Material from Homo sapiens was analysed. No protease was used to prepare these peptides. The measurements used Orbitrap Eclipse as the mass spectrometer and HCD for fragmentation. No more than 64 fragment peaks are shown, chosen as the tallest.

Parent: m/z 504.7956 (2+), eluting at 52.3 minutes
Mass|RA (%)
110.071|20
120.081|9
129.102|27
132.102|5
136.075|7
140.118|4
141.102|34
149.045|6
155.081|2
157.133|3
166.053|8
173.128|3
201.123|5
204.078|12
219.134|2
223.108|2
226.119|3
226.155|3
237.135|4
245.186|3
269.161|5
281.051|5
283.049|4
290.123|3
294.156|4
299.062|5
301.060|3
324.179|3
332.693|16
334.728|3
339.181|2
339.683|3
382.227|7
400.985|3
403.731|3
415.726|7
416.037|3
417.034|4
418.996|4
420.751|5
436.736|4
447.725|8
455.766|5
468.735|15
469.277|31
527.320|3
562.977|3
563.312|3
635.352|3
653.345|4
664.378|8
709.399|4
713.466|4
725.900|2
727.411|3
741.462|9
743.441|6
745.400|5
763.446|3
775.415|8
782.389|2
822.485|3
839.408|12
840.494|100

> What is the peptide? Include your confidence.
1) APPSRLPSAL (prob. 0.99)

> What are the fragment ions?
132.102 → y1
141.102 → a2
403.731 → b8^2+
420.751 → y8^2+
469.277 → y9^2+
743.441 → y7
822.485 → y8-H2O
840.494 → y8